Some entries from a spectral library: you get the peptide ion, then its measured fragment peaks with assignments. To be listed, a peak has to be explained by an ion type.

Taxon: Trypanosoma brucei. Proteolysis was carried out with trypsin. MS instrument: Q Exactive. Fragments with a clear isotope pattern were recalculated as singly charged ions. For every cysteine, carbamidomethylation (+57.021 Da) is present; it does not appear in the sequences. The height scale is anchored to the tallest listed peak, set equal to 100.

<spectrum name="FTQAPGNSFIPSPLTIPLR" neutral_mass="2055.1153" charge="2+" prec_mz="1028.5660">
<data>
<p mz="101.072" intensity="11.5" annotation="imm. Q"/>
<p mz="120.081" intensity="12.8" annotation="imm. F"/>
<p mz="155.081" intensity="1.5" annotation="internal PG"/>
<p mz="175.119" intensity="5.2" annotation="y1"/>
<p mz="200.103" intensity="3.7" annotation="internal QA"/>
<p mz="221.128" intensity="1.9" annotation="a2"/>
<p mz="226.119" intensity="1.2" annotation="internal APG"/>
<p mz="230.114" intensity="1.3" annotation="internal TQ"/>
<p mz="231.113" intensity="4.0" annotation="b2-18"/>
<p mz="249.123" intensity="1.2" annotation="b2"/>
<p mz="269.125" intensity="7.5" annotation="internal PGN"/>
<p mz="301.151" intensity="2.7" annotation="internal TQA"/>
<p mz="356.156" intensity="3.1" annotation="internal PGNS"/>
<p mz="359.171" intensity="11.7" annotation="b3-18"/>
<p mz="377.182" intensity="7.7" annotation="b3"/>
<p mz="385.257" intensity="16.8" annotation="y3"/>
<p mz="420.225" intensity="2.6" annotation="a4"/>
<p mz="448.220" intensity="7.7" annotation="b4"/>
<p mz="503.225" intensity="5.8" annotation="internal PGNSF"/>
<p mz="616.307" intensity="5.6" annotation="internal PGNSFI"/>
<p mz="809.521" intensity="2.5" annotation="y7"/>
<p mz="993.611" intensity="100.0" annotation="y9"/>
<p mz="1106.699" intensity="7.2" annotation="y10"/>
<p mz="1253.764" intensity="5.5" annotation="y11"/>
<p mz="1608.914" intensity="28.4" annotation="y15"/>
</data>
</spectrum>
Assignment confidence: firm, 99%

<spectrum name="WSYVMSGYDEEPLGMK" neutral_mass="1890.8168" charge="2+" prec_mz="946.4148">
<data>
<p mz="102.056" intensity="3.1" annotation="imm. E"/>
<p mz="129.102" intensity="7.1" annotation="y1-18"/>
<p mz="130.087" intensity="6.4" annotation="y1-17"/>
<p mz="136.076" intensity="85.4" annotation="imm. Y"/>
<p mz="147.113" intensity="5.6" annotation="y1"/>
<p mz="159.092" intensity="45.5" annotation="imm. W"/>
<p mz="223.108" intensity="5.1" annotation="internal SY-28"/>
<p mz="235.144" intensity="20.1" annotation="internal YV-28"/>
<p mz="246.122" intensity="3.5" annotation="a2"/>
<p mz="251.102" intensity="5.4" annotation="internal SY"/>
<p mz="256.108" intensity="27.6" annotation="b2-18"/>
<p mz="263.140" intensity="10.6" annotation="internal YV"/>
<p mz="268.166" intensity="8.9" annotation="internal PLG"/>
<p mz="274.119" intensity="24.1" annotation="b2"/>
<p mz="332.162" intensity="3.6" annotation="internal SYV-18"/>
<p mz="335.174" intensity="20.5" annotation="y3"/>
<p mz="350.172" intensity="13.2" annotation="internal SYV"/>
<p mz="419.171" intensity="62.1" annotation="b3-18"/>
<p mz="437.183" intensity="27.3" annotation="b3"/>
<p mz="508.258" intensity="6.9" annotation="a4"/>
<p mz="536.254" intensity="6.6" annotation="b4"/>
<p mz="545.312" intensity="100.0" annotation="y5"/>
<p mz="674.353" intensity="3.7" annotation="y6"/>
<p mz="803.394" intensity="18.5" annotation="y7"/>
<p mz="918.417" intensity="6.8" annotation="y8"/>
<p mz="1081.485" intensity="7.8" annotation="y9"/>
<p mz="1138.497" intensity="22.6" annotation="y10"/>
<p mz="1225.541" intensity="50.1" annotation="y11"/>
<p mz="1356.583" intensity="36.8" annotation="y12"/>
<p mz="1455.640" intensity="7.3" annotation="y13"/>
<p mz="1618.689" intensity="3.8" annotation="y14"/>
</data>
</spectrum>
Assignment confidence: firm, 99%